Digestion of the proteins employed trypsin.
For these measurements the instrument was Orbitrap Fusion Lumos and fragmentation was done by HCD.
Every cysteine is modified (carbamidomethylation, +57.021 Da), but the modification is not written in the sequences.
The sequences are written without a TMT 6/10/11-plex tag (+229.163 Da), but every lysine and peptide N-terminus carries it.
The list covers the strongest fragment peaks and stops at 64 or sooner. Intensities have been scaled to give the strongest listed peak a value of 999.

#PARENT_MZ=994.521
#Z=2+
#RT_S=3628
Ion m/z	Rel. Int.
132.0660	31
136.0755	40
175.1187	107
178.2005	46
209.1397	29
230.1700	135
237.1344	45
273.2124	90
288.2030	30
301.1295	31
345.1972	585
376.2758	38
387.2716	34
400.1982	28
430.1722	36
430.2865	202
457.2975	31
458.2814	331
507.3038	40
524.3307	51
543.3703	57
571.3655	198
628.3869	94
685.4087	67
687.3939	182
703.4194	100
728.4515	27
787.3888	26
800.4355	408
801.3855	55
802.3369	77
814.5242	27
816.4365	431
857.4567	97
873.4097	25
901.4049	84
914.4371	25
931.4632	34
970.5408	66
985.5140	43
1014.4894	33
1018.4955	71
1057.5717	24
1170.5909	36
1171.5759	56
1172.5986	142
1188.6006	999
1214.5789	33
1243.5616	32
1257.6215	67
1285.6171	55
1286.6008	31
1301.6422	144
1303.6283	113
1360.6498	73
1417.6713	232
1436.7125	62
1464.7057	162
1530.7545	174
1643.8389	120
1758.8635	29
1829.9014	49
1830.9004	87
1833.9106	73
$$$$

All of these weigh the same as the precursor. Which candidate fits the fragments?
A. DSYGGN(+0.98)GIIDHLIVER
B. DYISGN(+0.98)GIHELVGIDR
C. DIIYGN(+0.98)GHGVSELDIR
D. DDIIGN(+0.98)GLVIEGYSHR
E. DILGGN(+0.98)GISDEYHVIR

DILGGN(+0.98)GISDEYHVIR, option E. Matched b and y ions stand at 3 for A, 3 for B, 8 for C, 3 for D and 27 for E.

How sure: confident
Marked peaks:
ion	m/z
y10	1188.6006
b1	345.1972
y6	816.4365
b6	800.4355
b2	458.2814
y13	1417.6713
a2	430.2865
b3	571.3655
y5	687.3939
y14	1530.7545
b12	1464.7057
b11	1301.6422
b10	1172.5986
intact tag	230.1700
y15	1643.8389
y11	1303.6283
y1	175.1187
b7	857.4567
b4	628.3869
y12	1360.6498
y8	1018.4955
b5	685.4087
b8	970.5408
a12	1436.7125
a3	543.3703
y10-NH3	1171.5759
y11-H2O	1285.6171
b13++	801.3855
y4	524.3307
internal HV	237.1344
p-H2O++	985.5140
y4-NH3	507.3038
Y immonium	136.0755
internal EYH	430.1722
y10-H2O	1170.5909
y7	931.4632
y3	387.2716
internal YH	301.1295
y11-NH3	1286.6008
y2	288.2030
internal HV-CO	209.1397
internal YHV	400.1982
y7-NH3	914.4371
b9	1057.5717